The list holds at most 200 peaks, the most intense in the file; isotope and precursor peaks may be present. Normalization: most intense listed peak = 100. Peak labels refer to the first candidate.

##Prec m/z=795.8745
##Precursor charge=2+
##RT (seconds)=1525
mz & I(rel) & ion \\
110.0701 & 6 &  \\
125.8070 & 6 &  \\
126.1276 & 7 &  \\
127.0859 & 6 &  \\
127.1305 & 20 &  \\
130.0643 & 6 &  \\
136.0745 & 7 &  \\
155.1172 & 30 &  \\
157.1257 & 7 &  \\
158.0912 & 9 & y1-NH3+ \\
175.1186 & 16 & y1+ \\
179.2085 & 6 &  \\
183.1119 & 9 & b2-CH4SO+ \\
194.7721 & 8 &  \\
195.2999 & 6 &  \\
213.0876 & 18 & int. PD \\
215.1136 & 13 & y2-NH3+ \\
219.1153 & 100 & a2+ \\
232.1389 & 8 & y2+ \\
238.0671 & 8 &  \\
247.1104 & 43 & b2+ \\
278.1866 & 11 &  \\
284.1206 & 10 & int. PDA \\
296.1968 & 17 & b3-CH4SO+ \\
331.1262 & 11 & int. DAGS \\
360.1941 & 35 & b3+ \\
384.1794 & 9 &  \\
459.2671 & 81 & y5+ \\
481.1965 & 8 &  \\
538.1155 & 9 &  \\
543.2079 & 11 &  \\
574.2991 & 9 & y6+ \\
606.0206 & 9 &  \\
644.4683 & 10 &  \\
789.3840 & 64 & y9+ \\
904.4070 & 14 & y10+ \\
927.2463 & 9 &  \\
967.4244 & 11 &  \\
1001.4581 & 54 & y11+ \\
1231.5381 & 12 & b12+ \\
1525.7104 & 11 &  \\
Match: M(+15.99)VLTEPDAGSDVGAGR, very high, 99%
Modifications: oxidation on M1; Calculated mass: 1589.7355 Da; Error: -0.7 ppm; Explained intensity: 70%; Bond coverage: 10 of 15; Protein: Broad-specificity linear acyl-CoA dehydrogenase FadE5 (KCV87_21160, A0AA45LE25); Precursor neutral mass: 1589.734 Da; Peptide ends: one end was not made by the enzyme; Order not shown by the fragments: M1-V2, T4-E5, A8-S10, G13-A14

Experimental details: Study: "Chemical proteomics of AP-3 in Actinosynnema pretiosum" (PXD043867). Taxonomy: Actinosynnema pretiosum. Conditions of this sample: strain: ATCC 31280; material: mycelium cell lysate; genotype: wild type; extract: photoaffinity probe pull-down, streptavidin enrichment; tmt mix: dead-YNE control probe (126) and QG-YNE AP-3 probe (127). The enzyme used for digestion was trypsin. The peptide ions were fragmented by HCD; the mass spectrometer was Orbitrap Fusion Lumos.